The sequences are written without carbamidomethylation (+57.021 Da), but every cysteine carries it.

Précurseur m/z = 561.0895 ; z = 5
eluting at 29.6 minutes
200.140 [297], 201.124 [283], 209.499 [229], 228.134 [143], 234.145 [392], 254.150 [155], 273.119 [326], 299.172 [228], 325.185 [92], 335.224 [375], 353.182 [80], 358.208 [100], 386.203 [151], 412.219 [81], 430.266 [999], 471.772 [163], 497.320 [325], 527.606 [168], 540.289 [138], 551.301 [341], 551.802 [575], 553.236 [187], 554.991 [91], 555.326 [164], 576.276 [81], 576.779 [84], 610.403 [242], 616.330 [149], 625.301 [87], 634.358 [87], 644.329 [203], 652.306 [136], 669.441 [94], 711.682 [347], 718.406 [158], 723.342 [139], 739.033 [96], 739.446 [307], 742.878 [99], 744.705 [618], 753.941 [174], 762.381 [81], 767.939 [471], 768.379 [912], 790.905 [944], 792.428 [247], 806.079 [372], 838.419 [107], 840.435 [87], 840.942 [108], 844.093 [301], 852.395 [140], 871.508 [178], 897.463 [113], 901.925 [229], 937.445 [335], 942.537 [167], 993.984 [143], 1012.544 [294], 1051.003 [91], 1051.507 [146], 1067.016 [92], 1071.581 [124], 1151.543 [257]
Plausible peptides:
1. ISANLAVSDHNVPTTDRSHGIADPVSK (99%)
Modifications: none
Bonds covered: 13 of 26
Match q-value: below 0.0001
Order not shown by the fragments: I1-S2, S8-D9, P13-I21, A22-D23, P24-V25, S26-K27
Interpreted peaks:
y4: 430.266
y15^2: 790.905
y22^3: 768.379
y21^3: 744.705
y2: 234.145
y23^3: 806.079
y20^3: 711.682
internal SAN: 273.119
y24^3: 844.093
internal NL-CO: 200.140
b2: 201.124
internal ANL: 299.172
y18^3: 644.329
y15^3: 527.606
b3-H2O: 254.150
b4: 386.203
y6: 616.330
internal NL: 228.134
y17^2: 897.463
y16^2 13C: 840.942
a4: 358.208
y20^2: 1067.016
y16^2: 840.435
internal NVPT: 412.219
Probably co-isolated: RLGAVIEASDVRPAVK (3+), giving b5 497.320, b6 610.403, y6 669.441, b7 739.446, y9 942.537, b10 1012.544, y10 1071.581

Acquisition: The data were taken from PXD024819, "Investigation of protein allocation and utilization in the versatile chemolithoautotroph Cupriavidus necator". The sample derives from Cupriavidus necator H16. Experimental condition: strain: H16 (DSM 428); genome: GCA_000009285.2; material: whole cells; setting: chemostat steady state; medium: minimal medium, ammonium limitation (fructose carbon source); dilution rate: 0.25 per hour. Enzymatic digestion was performed using trypsin. The spectra come from Q Exactive HF, and fragmentation was by HCD.